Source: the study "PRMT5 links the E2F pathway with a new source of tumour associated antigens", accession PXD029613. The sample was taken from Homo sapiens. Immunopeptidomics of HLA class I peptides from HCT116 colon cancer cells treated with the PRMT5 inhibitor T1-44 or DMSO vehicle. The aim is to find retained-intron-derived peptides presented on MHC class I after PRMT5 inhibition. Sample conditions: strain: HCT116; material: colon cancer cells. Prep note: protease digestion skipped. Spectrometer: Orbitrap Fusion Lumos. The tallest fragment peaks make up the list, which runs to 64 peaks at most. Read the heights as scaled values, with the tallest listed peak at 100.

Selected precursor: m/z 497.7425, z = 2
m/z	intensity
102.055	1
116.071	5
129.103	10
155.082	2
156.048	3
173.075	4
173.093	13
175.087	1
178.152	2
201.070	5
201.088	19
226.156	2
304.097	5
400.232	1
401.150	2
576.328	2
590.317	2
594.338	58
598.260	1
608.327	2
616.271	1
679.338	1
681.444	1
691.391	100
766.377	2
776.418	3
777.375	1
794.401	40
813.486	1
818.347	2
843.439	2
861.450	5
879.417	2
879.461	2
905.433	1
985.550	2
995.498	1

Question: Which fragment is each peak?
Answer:
691.391  y6
594.338  y5
794.401  y7
201.088  b2
173.093  a2
304.097  b3
201.070  int. CP
116.071  y1
173.075  int. CP-CO
401.150  b4
879.417  b8
576.328  int. PPPRQ
777.375  y7-NH3
102.055  imm E
400.232  y3
905.433  y8-H2O

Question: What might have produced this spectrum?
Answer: AECPPPRQP
Est. probability: 99%
Next best: n/a

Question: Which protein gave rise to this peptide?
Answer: DNA-directed RNA polymerase II subunit GRINL1A, isoforms 4/5 (POLR2M, Q6EEV4), residues 26 to 34.

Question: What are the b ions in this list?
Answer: b2, b3, b4 and b8.

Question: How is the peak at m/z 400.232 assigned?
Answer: mz=400.232; ion=y3; description=the last 3 residues (RQP), charge 1+